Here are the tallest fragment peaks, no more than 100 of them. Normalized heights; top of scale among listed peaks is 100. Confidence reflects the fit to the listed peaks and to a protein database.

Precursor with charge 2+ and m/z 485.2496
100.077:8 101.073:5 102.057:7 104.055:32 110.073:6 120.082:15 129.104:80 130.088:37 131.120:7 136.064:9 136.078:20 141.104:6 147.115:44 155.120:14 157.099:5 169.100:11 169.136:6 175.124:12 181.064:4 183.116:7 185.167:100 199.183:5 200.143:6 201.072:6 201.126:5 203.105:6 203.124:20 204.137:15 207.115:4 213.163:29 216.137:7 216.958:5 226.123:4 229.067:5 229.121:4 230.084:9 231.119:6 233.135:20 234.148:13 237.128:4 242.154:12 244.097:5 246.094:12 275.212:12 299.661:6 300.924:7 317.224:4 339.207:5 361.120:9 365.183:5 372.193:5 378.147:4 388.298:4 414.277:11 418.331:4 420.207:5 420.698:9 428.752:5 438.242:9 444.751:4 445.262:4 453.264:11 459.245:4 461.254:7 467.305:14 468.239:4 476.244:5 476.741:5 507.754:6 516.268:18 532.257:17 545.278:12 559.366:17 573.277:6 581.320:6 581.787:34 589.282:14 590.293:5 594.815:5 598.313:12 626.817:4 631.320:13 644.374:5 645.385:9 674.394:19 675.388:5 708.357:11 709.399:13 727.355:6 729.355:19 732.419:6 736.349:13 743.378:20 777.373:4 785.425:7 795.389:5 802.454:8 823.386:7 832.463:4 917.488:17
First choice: RYPDGFSK (0.95)
Molecular formula: C44H64N12O13
Share of listed intensity explained: 26%
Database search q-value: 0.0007
Order taken from the database: R1-D4
Fragment ions:
imm. F: 120.082
y1-H2O: 129.104
y1-NH3: 130.088
imm. Y: 136.078
y1: 147.115
y2-H2O: 216.137
y2: 234.148
y4: 438.242
precursor-H2O++: 476.244
precursor-NH3++: 476.741
b4: 532.257
b5: 589.282
a6: 708.357
b6: 736.349
a7: 795.389
b7: 823.386

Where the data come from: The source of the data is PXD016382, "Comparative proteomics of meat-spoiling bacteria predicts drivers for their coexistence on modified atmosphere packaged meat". Sample details: material: bacterial cells; medium: meat simulation medium; time: exponential growth phase. Digestion: trypsin. Spectra were acquired by HCD fragmentation; the instrument was Q Exactive HF-X.